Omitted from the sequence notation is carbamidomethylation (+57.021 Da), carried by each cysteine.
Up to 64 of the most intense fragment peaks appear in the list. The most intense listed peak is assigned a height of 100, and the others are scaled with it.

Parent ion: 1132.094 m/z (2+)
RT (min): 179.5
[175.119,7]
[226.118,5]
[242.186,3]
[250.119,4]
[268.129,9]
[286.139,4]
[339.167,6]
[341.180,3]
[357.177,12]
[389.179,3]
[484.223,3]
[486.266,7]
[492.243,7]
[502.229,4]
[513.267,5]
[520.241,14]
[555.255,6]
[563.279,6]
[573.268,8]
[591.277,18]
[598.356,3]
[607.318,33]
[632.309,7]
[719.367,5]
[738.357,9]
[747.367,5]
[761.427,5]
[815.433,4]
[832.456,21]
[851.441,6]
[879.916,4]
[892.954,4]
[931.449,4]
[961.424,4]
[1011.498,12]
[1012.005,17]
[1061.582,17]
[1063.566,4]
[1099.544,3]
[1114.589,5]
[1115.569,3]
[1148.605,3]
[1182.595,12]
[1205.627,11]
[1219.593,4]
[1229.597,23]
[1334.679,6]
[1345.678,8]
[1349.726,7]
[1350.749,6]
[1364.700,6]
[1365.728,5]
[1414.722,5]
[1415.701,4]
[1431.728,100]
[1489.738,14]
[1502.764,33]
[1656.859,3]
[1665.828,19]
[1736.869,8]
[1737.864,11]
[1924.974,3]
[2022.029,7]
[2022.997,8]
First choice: LKPSTAYAPEGSPILMPAYTR (very high, 99%)
PTMs: none
Chemical formula: C103H163N25O30S
Calculated monoisotopic mass: 2262.1718 Da
Matched intensity: 65%
Bonds covered: 13 of 20
Precursor neutral mass: 2262.173 Da
Residues whose order the peaks leave open: L1-K2, P3-T5, P13-I14, P17-T20
Identified fragments:
y1: 175.119
b2: 242.186
internal-PST-H2O: 268.129
internal-PST: 286.139
internal-PSTA: 357.177
internal-PSTAY: 520.241
internal-PSTAYA: 591.277
b6: 598.356
y5: 607.318
y6: 738.357
b7: 761.427
b8-NH3: 815.433
b8: 832.456
y7: 851.441
y19(2+): 1011.498
y19(2+) isotope: 1012.005
y9: 1061.582
b11: 1115.569
y10: 1148.605
y11: 1205.627
y12: 1334.679
y13-NH3: 1414.722
y13: 1431.728
y14: 1502.764
b16: 1656.859
y15: 1665.828
y16: 1736.869
y16 isotope: 1737.864

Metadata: Biological source: Homo sapiens. Sample details: strain: LoVo. Fragmentation type: HCD.